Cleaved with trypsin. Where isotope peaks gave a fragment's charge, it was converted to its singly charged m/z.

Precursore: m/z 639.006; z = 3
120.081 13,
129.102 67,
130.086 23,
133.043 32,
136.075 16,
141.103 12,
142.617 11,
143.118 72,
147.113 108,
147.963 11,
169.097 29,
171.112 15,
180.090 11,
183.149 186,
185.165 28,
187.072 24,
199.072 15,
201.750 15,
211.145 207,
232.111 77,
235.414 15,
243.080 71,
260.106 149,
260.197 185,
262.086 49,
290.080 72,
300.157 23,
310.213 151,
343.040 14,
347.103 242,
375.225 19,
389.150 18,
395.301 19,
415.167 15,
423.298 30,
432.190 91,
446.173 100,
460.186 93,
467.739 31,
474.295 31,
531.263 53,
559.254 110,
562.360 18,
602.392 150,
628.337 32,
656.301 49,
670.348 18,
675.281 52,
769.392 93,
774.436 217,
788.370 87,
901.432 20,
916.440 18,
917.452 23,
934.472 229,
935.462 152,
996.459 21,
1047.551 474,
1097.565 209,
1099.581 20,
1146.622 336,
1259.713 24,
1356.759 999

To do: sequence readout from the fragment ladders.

Converting the precursor at m/z 639.006 (3+) to neutral mass gives 1913.996 Da.

From a start of water plus a proton (19.018), the y ions read from the C-terminal end:
y1 147.113: +128.095 = K
y2 260.197: +113.084 = L/I
y3 375.225: +115.028 = D
y4 474.295: +99.070 = V
y5 602.392: +128.097 = K
y7 774.436: +172.044 = a mass that would fit D + G
y8 934.472: +160.036 = C(+57.02)
y9 1047.551: +113.079 = L/I
y10 1146.622: +99.071 = V
y11 1259.713: +113.091 = L/I
y12 1356.759: +97.046 = P
What is left from the last y ion to MH+: 558.24 = a gap (residues unknown)

b ions in order from the N-terminus, measured from a proton (1.007):
b2 260.106: +259.099 = a mass that would fit C(+57.02) + V, or M + Q
b3 389.150: +129.044 = E
b4 446.173: +57.023 = G
b5 559.254: +113.081 = L/I
b6 656.301: +97.047 = P
b7 769.392: +113.091 = L/I

The steps fix <259.099>EGLPLVLC[+57.0215]<172.044>KVDLK, where a mass stands for residues that they leave open. Any L could be I.

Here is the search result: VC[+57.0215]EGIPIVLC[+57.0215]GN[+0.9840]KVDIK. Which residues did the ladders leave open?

VC[+57.0215] weighs 259.099, for the gap of 259.099.
GN[+0.9840] weighs 172.048, for the gap of 172.044.
The peptide's calculated mass is 1913.995 Da.

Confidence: 0.95
Explained peaks:
129.102 → y1-H2O+
130.086 → y1-NH3+
133.043 → imm C(cam)
143.118 → int GI-CO
147.113 → y1+
171.112 → int GI
183.149 → int IP-CO
187.072 → int EG
211.145 → int IP
232.111 → a2+
260.106 → b2+
260.197 → y2+
262.086 → int C[+57.0215]E-CO
290.080 → int C[+57.0215]E
300.157 → int EGI
310.213 → int PIV
347.103 → int C[+57.0215]EG
375.225 → y3+
389.150 → b3+
423.298 → int IPIV
446.173 → b4+
460.186 → int C[+57.0215]EGI
467.739 → y8++
474.295 → y4+
531.263 → a5+
559.254 → b5+
602.392 → y5+
656.301 → b6+
769.392 → b7+
774.436 → y7+
917.452 → y8-NH3+
934.472 → y8+
1047.551 → y9+
1146.622 → y10+
1259.713 → y11+
1356.759 → y12+